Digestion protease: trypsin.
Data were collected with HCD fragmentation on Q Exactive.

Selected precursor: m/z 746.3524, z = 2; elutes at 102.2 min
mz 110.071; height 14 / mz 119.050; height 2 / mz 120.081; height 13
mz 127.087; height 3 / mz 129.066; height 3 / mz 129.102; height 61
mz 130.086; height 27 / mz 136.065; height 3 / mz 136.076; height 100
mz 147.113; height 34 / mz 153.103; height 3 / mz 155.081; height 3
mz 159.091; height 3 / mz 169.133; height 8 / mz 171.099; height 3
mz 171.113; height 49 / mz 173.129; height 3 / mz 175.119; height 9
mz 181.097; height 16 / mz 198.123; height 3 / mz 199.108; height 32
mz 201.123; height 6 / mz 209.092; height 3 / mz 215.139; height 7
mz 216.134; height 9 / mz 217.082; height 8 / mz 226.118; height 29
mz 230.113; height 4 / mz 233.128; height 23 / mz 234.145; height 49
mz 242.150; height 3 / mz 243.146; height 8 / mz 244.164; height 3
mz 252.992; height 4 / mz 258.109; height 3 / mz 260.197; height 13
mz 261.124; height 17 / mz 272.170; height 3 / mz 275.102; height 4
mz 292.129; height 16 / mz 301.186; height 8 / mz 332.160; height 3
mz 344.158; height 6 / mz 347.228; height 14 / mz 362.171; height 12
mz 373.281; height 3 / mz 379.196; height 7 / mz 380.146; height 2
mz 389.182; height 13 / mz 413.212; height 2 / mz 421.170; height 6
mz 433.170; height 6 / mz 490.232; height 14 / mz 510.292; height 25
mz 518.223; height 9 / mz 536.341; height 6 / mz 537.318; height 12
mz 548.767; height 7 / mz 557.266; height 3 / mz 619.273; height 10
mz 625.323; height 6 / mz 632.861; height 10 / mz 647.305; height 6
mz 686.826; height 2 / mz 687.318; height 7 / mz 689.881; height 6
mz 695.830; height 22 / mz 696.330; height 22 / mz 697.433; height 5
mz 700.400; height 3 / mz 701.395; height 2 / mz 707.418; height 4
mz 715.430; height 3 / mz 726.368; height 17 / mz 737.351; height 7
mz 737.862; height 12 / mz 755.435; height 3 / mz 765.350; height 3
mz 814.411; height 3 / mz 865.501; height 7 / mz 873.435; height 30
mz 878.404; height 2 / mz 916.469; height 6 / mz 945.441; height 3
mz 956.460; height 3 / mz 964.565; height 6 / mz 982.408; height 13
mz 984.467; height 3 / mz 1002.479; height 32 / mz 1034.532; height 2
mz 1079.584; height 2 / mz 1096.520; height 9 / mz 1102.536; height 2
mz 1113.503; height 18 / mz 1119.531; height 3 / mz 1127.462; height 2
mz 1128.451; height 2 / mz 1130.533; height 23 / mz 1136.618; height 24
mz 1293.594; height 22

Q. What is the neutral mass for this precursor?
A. With 1.00728 as the proton mass, (m/z − 1.00728) × 2 = 1490.690 Da.

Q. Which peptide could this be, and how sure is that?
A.
  TPYQEFTDYLSK (prob. 0.99)

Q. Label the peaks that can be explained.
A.
120.081 → imm(F)
129.102 → y1-H2O
130.086 → y1-NH3
136.076 → imm(Y)
147.113 → y1
171.113 → a2
173.129 → LS-CO internal
181.097 → b2-H2O
199.108 → b2
201.123 → LS internal
216.134 → y2-H2O
217.082 → TD internal
230.113 → QE-CO internal
233.128 → PY-CO internal
234.145 → y2
258.109 → QE internal
261.124 → PY internal
292.129 → YQ internal
344.158 → b3-H2O
347.228 → y3
362.171 → b3
380.146 → TDY internal
389.182 → PYQ internal
421.170 → YQE internal
490.232 → b4
510.292 → y4
518.223 → PYQE internal
619.273 → b5
625.323 → y5
647.305 → y10++
686.826 → y11-H2O++
687.318 → y11-NH3++
695.830 → y11++
696.330 → y11++ iso1
726.368 → y6
737.351 → p-H2O++
873.435 → y7
982.408 → b8
984.467 → y8-H2O
1002.479 → y8
1113.503 → y9-NH3
1127.462 → b9-H2O
1128.451 → b9-NH3
1130.533 → y9
1293.594 → y10

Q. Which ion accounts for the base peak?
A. m/z 136.076 is labelled imm(Y), which refers to the immonium ion of tyrosine.

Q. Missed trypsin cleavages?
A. Missed sites: 0.

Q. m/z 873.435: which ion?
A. m/z 873.435 is y7: the last 7 residues (FTDYLSK), charge 1+.